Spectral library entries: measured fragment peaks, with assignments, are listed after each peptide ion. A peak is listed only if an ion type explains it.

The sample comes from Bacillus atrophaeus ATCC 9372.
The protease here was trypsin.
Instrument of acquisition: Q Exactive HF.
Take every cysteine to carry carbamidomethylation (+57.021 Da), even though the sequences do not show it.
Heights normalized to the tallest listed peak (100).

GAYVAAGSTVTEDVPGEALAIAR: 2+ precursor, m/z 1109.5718
(175.12,6) "y1";
(246.16,13) "y2";
(292.13,29) "b3";
(299.17,4) "int VAAG";
(359.24,4) "y3";
(391.20,14) "b4";
(430.28,9) "y4";
(462.24,16) "b5";
(505.27,8) "a6";
(533.27,11) "b6";
(543.36,7) "y5";
(562.29,3) "a7";
(572.28,4) "b7-H2O";
(590.29,11) "b7";
(614.40,10) "y6";
(659.31,5) "b8-H2O";
(677.33,7) "b8";
(760.36,8) "b9-H2O";
(859.42,8) "b10-H2O";
(880.49,4) "y9-NH3";
(897.51,100) "y9";
(996.58,32) "y10";
(1111.60,28) "y11";
(1240.64,18) "y12";
(1341.70,79) "y13";
(1440.77,32) "y14";
(1541.81,26) "y15";
(1628.84,18) "y16";
(1685.86,43) "y17";
(1756.89,19) "y18";
(1827.94,15) "y19"
Conf.: confident

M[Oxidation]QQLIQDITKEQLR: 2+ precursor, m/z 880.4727
(175.12,13) "y1";
(212.10,16) "b2-CH4SO";
(242.15,10) "int QL";
(259.07,9) "b2-NH3";
(276.10,49) "b2";
(288.20,7) "y2";
(340.16,16) "b3-CH4SO";
(404.16,49) "b3";
(416.26,15) "y3";
(453.24,15) "b4-CH4SO";
(517.24,49) "b4";
(545.30,16) "y4";
(630.32,15) "b5";
(673.40,13) "y5";
(678.90,10) "y11++";
(734.41,10) "y12-NH3++";
(742.92,23) "y12++";
(774.45,32) "y6";
(798.44,9) "y13-NH3++";
(806.95,9) "y13++";
(848.47,95) "parent-CH4SO++";
(871.46,8) "parent-H2O++";
(887.53,37) "y7";
(1002.55,48) "y8";
(1112.60,8) "y9-H2O";
(1113.58,13) "y9-NH3";
(1130.61,100) "y9";
(1243.70,78) "y10";
(1356.78,51) "y11";
(1467.80,10) "y12-NH3";
(1484.84,25) "y12"
Conf.: confident

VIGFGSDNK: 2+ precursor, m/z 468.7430
(72.08,50) "V immonium";
(84.08,7) "K-NH3 immonium";
(86.10,82) "L/I immonium";
(88.04,5) "D immonium";
(120.08,10) "F immonium";
(129.10,18) "y1-H2O";
(147.11,4) "y1";
(185.16,100) "a2";
(213.16,23) "b2";
(243.14,2) "y2-H2O";
(261.16,19) "y2";
(262.12,3) "int GFG";
(270.18,5) "b3";
(376.18,4) "y3";
(463.21,4) "y4";
(520.24,16) "y5";
(667.30,6) "y6";
(707.30,3) "y7-NH3";
(724.32,51) "y7"
Conf.: confident